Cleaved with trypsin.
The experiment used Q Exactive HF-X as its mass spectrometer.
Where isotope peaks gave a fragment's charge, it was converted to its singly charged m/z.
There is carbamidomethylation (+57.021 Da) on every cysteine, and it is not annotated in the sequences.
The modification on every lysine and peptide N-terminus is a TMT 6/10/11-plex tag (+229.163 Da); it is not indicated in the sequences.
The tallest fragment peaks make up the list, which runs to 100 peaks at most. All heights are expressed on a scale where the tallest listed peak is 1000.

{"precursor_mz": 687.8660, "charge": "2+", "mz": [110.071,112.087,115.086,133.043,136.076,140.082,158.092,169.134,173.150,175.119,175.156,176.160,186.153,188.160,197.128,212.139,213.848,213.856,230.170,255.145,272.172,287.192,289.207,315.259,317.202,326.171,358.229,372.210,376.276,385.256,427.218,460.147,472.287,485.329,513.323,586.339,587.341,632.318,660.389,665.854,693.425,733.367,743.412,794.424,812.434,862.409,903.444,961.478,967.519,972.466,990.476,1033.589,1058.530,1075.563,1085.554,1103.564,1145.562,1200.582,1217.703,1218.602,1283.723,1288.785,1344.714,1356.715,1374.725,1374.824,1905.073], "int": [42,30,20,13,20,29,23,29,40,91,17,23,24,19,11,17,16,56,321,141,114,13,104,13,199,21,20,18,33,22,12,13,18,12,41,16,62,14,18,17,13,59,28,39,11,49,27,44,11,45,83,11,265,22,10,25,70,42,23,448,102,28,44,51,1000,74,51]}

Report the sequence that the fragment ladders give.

Precursor m/z 687.8660, charge 2+, neutral mass 1373.717 Da.

For the y series, read from the C-terminus and start from water plus a proton (19.018):
y1 175.119: +156.101 = R
y2 272.172: +97.053 = P
y3 385.256: +113.084 = L/I
y4 472.287: +87.031 = S
y5 632.318: +160.031 = C(+57.02)
y6 733.367: +101.049 = T
y7 862.409: +129.042 = E
y8 961.478: +99.069 = V
y9 1058.530: +97.052 = P
Remainder from the last y ion to MH+: 316.19 = S with the terminal +229.16

Start at 1.007 (a proton) and follow the b series from the N-terminus:
b1 317.202: +316.195 = S with the terminal +229.16
b3 513.323: +196.121 = a gap (could be P + V, in either order)
b5 743.412: +230.089 = a gap (could be E + T, or M + V, in either order)
b6 903.444: +160.032 = C(+57.02)
b7 990.476: +87.032 = S
b8 1103.564: +113.088 = L/I
How far from the last b ion to MH+ minus water? 253.15 = a gap (could be P + R, in either order)

Matched to SPVETCSIPR, 1373.718 Da calc. Note that the steps do not separate L from I.

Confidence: firm, 99%
Assignments: precursor at 1374.725, tag ion at 230.170, y9 at 1058.530, b1 at 317.202, y2-NH3 at 255.145, y2 at 272.172, a1 at 289.207, y1 at 175.119, b7 at 990.476, y6 at 733.367, y7 at 862.409, b7-H2O at 972.466, y8 at 961.478, b3 at 513.323, R-NH3 immonium at 112.087, b5 at 743.412, b6 at 903.444, b8 at 1103.564, y1-NH3 at 158.092, y3 at 385.256, a8 at 1075.563, int PVE at 326.171, y4 at 472.287, y5 at 632.318, C(cam) immonium at 133.043, a3 at 485.329, int PVET at 427.218, b8-H2O at 1085.554